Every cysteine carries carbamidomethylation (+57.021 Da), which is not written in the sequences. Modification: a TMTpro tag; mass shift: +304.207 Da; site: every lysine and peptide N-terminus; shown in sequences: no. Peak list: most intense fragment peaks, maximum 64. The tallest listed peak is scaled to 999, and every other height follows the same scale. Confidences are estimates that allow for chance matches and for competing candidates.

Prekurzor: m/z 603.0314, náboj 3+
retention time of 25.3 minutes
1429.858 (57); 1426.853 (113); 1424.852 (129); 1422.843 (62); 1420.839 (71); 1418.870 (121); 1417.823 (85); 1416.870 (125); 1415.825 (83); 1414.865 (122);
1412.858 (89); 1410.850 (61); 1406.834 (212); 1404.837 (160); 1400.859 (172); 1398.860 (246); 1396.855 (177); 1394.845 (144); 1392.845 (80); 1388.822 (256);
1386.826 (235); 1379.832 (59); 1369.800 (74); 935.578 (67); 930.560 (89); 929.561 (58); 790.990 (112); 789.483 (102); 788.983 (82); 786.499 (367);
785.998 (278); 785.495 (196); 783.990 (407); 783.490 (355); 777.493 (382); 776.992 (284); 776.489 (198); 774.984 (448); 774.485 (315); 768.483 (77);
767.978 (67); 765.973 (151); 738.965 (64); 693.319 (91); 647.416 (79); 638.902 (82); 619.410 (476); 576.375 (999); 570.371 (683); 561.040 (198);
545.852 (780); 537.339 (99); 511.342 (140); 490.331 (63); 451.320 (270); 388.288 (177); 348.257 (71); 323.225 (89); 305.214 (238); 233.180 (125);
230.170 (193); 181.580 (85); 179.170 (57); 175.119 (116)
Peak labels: 451.320 (y1); 619.410 (y3); 511.342 (b3^2); 545.852 (b4-H3PO4^2); 570.371 (precursor-H3PO4^3); 305.214 (tag ion)
Match: KQRS(ph)PAK
How sure: firm
Theoretical neutral mass: 1806.0699 Da
Precursor mass error: +1.4 ppm
Backbone bonds with an ion: 3 of 6
Source protein: Zinc finger protein 148 (ZNF148, Q9UQR1)
Species: Homo sapiens
Order not shown by the fragments: K1-R3, P5-A6

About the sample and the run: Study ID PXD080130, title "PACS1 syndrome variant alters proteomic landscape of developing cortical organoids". Organism: Homo sapiens. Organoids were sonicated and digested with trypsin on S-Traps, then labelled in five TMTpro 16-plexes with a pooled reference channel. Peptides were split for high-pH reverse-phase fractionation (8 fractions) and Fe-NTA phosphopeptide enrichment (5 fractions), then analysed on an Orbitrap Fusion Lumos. Sample conditions: material: cortical organoids. Digestion enzyme: trypsin. Fragmentation: HCD; instrument: Orbitrap Fusion Lumos.